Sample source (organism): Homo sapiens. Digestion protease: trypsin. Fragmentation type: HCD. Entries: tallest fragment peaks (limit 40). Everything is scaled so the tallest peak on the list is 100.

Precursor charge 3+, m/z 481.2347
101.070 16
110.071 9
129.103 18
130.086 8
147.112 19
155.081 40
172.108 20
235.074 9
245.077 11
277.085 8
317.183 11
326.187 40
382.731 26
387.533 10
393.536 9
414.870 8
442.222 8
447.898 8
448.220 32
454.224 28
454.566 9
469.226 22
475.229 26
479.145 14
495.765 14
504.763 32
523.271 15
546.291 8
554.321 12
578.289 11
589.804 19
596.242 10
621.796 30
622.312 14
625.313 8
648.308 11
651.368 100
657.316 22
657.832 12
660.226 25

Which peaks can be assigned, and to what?
147.112 → y1
554.321 → y5
651.368 → y6
326.187 → y6++
382.731 → y7++
504.763 → y9++
578.289 → y10++
621.796 → y11++
414.870 → y11+++
657.316 → y12++
129.103 → y1-H2O
130.086 → y1-NH3
495.765 → y9-H2O++
625.313 → y12-CH4SO++
648.308 → y12-H2O++
660.226 → b6-H2O
101.070 → a1
172.108 → a2
475.229 → precursor-H2O+++
155.081 → int. PG
235.074 → int. SM[Oxidation]
245.077 → int. ED
277.085 → int. M[Oxidation]E
479.145 → int. SM[Oxidation]ED
110.071 → H immonium

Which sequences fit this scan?
QASM[Oxidation]EDIPGRGHK
Confidence: near certain